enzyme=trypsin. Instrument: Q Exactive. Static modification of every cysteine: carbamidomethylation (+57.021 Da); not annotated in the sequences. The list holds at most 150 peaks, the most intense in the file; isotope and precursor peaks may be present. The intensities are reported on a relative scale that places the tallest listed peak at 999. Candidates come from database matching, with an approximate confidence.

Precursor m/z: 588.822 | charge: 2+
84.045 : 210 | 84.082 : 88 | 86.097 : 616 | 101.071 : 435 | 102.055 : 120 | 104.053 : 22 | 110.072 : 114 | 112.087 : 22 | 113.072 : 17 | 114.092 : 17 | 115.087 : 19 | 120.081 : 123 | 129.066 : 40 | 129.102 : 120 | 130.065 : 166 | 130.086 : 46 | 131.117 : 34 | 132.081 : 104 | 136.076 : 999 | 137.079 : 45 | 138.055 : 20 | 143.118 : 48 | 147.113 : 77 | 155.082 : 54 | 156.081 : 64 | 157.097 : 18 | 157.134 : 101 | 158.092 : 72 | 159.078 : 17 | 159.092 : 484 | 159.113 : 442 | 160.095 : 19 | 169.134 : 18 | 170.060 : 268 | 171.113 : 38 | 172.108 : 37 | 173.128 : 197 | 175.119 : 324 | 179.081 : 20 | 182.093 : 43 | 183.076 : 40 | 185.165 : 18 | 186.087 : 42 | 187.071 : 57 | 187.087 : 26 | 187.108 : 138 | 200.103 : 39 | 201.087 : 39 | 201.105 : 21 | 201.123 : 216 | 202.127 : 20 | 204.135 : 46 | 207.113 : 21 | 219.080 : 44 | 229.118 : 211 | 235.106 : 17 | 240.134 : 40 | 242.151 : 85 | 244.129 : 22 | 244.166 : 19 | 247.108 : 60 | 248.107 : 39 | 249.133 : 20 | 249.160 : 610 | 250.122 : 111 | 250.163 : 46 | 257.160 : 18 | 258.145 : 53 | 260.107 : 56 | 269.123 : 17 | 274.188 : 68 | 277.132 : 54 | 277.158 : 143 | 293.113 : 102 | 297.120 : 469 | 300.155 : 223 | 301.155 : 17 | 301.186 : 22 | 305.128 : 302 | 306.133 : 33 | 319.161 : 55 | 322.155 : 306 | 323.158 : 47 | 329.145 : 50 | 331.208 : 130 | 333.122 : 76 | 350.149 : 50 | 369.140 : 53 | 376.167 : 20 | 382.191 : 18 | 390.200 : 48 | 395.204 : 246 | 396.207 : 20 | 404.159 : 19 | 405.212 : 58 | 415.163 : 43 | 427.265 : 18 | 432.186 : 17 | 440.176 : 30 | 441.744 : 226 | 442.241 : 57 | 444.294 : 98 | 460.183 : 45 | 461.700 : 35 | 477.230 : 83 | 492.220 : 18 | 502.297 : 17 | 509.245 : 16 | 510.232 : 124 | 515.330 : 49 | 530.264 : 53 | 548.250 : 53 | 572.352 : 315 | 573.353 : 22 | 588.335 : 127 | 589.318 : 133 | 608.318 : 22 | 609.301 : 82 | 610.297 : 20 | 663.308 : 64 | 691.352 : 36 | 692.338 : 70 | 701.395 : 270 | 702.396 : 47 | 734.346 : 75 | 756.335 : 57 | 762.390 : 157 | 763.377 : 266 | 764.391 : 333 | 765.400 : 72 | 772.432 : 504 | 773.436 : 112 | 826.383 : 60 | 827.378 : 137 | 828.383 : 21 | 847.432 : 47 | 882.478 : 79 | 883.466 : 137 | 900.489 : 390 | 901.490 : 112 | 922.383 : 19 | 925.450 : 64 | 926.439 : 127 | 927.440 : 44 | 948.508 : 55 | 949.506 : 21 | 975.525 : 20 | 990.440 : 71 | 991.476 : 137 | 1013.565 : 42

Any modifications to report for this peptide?
No reportable modification.

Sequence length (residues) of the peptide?
Number of residues: 11.

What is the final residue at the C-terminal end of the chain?
Arginine, symbol R.

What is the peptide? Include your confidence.
#1 YLQAEGALGVR (0.99)

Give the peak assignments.
84.045 E-H2O immonium
86.097 L/I immonium
101.071 Q immonium
102.055 E immonium
112.087 R-NH3 immonium
136.076 Y immonium
137.079 Y immonium 13C
158.092 y1-NH3
175.119 y1
242.151 internal-GAL
249.160 a2
250.163 a2 13C
257.160 y2-NH3
274.188 y2
277.158 b2
329.145 internal-QAE
331.208 y3
405.212 b3
427.265 y4-NH3
441.744 y9-H2O^2
442.241 y9-H2O^2 13C
444.294 y4
515.330 y5
572.352 y6
573.353 y6 13C
701.395 y7
702.396 y7 13C
772.432 y8
773.436 y8 13C
882.478 y9-H2O
883.466 y9-NH3
900.489 y9
901.490 y9 13C
1013.565 y10
Probable co-eluting peptide: SVGSLAWSADGK (2+), giving y1 147.113, b2 187.108, y2 204.135, b3 244.129, y3 319.161, y4 390.200, y5 477.230, y6 663.308, y7 734.346, y8 847.432